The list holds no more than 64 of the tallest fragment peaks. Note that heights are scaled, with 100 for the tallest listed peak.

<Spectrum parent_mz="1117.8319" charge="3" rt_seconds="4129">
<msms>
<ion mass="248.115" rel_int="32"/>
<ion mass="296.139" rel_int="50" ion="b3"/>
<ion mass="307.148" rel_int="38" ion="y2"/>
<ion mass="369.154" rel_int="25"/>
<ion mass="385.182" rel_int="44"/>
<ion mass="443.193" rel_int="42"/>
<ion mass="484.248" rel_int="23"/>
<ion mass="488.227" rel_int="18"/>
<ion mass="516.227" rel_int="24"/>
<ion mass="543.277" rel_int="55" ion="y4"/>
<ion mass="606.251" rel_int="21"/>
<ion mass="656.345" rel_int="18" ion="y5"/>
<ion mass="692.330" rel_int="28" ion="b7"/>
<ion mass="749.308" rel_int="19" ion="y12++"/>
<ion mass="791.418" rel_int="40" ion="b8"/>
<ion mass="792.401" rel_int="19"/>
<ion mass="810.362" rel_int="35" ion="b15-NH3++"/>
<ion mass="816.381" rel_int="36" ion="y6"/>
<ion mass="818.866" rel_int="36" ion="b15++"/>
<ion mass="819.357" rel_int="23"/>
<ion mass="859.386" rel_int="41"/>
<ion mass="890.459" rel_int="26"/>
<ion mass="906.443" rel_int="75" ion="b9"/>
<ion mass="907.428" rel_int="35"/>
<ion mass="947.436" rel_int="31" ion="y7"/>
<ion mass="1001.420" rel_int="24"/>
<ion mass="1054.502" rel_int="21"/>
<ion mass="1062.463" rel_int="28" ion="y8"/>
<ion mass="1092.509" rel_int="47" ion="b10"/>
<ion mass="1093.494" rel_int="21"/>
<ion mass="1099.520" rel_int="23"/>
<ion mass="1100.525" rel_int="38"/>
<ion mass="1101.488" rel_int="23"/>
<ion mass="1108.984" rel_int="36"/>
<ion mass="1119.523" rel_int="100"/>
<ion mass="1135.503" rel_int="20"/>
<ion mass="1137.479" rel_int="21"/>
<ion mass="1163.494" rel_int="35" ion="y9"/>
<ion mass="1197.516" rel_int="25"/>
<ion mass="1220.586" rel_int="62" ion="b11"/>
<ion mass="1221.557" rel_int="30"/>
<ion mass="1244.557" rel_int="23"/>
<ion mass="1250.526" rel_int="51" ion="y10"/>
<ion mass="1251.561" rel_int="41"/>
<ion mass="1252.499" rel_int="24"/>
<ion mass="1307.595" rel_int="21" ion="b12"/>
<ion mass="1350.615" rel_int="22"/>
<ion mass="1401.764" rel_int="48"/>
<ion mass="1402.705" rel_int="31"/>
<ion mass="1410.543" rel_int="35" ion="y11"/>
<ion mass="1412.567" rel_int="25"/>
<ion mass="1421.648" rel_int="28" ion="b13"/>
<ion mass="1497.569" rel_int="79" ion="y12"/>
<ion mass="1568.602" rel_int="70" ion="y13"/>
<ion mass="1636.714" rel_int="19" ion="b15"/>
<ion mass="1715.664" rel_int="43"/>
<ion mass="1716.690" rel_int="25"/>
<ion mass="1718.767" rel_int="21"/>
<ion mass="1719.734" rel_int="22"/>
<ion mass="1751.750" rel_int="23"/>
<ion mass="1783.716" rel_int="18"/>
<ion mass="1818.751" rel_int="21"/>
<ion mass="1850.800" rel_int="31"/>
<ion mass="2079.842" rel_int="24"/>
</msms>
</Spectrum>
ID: HSAPALDVDWQSNNTFASC[Carbamidomethyl]STDMC[Carbamidomethyl]IHVC[Carbamidomethyl]K (99%)
Modifications: carbamidomethylation on C19, carbamidomethylation on C24 and carbamidomethylation on C28; Formula: C139H211N41O48S4; Calculated mass: 3350.4213 Da; Explained intensity: 44%; Cleavages seen: 20 of 28; Protein: F-box-like/WD repeat-containing protein TBL1XR1 (TBL1XR1, Q9BZK7); Position in protein: 307-335; Taxon: Homo sapiens; Neutral mass: 3350.474 Da; Order taken from the database: H1-A3, P4-D7, N14-T15, H26-V27, C28-K29

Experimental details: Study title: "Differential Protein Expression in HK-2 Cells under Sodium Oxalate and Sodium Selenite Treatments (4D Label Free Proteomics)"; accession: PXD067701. Species of origin: Homo sapiens. Sample details: strain: HK-2; material: cells. The protein sample was treated with trypsin for digestion. Instrument and fragmentation method: Q Exactive, HCD.